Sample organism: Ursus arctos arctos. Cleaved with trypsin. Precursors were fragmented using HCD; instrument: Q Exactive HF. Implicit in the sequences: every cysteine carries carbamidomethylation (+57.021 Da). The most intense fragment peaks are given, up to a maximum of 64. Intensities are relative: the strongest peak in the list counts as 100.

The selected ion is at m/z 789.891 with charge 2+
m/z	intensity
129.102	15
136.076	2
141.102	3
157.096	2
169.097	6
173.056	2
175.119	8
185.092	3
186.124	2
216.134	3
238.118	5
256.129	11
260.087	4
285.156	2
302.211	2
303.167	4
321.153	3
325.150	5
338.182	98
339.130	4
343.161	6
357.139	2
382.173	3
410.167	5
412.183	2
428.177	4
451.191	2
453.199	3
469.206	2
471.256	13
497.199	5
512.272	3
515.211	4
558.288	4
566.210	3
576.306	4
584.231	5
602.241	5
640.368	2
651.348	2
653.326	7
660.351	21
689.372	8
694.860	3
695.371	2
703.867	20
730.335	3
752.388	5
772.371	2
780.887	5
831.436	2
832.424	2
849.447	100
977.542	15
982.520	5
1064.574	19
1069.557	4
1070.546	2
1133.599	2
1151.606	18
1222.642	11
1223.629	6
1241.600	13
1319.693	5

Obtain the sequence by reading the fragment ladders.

The precursor's neutral mass is 1577.767 Da, given m/z 789.891 and charge 2+.

y series | from C-terminus | start H2O + H+ (19.018):
y1 175.119: +156.101 = R
y2 338.182: +163.063 = Y
y ion 653.326: +315.144 = a gap of unknown composition
y ion 752.388: +99.062 = V
y ion 849.447: +97.059 = P
y ion 977.542: +128.095 = K
y ion 1064.574: +87.032 = S
y ion 1151.606: +87.032 = S
y ion 1222.642: +71.036 = A
y ion 1319.693: +97.051 = P
Last y ion to whole peptide (MH+): 259.08 = tentatively C(+57.02) + V, or M + Q, order unknown

b series, read from the N-terminus, beginning at a proton (1.007):
b2 173.056: +172.049 = tentatively D + G, order unknown
b3 260.087: +87.031 = S
b4 357.139: +97.052 = P
b5 428.177: +71.038 = A
b6 515.211: +87.034 = S
b7 602.241: +87.030 = S
b8 730.335: +128.094 = K
b ion 1241.600: +511.265 = a gap of unknown composition
What remains between the final b ion and the whole peptide (MH+, less water)? 319.16 = tentatively R + Y, order unknown

What the steps support is [172.049]SPASSKPV[315.144]YR; they leave the rest open.

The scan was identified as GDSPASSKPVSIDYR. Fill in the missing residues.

GD weighs 172.048, for the gap of 172.049.
SID weighs 315.143, for the gap of 315.144.
Whole peptide: calculated 1577.769 Da, measured 1577.767.

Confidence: 99%
Ion assignments:
* 849.447 = y7
* 338.182 = y2
* 660.351 = y12++
* 703.867 = y13++
* 1064.574 = y9
* 1151.606 = y10
* 977.542 = y8
* 471.256 = internal PASSK
* 1241.600 = b13
* 256.129 = internal SPA
* 1222.642 = y11
* 175.119 = y1
* 653.326 = y5
* 343.161 = internal SPAS
* 169.097 = internal PA
* 238.118 = internal SPA-H2O
* 497.199 = b6-H2O
* 1319.693 = y12
* 780.887 = parent-H2O++
* 584.231 = b7-H2O
* 602.241 = b7
* 752.388 = y6
* 410.167 = b5-H2O
* 515.211 = b6
* 576.306 = y10++
* 428.177 = b5
* 339.130 = b4-H2O
* 303.167 = internal SSK
* 260.087 = b3
* 185.092 = internal SP
* 216.134 = internal SK
* 321.153 = y2-NH3
* 694.860 = y13-H2O++
* 141.102 = internal PA-CO
* 512.272 = internal PVSID
* 730.335 = b8
* 357.139 = b4
* 651.348 = y12-H2O++
* 136.076 = immonium Y
* 173.056 = b2
* 157.096 = internal SP-CO
* 832.424 = y7-NH3
* 1133.599 = y10-H2O
* 831.436 = y7-H2O
* 285.156 = internal SSK-H2O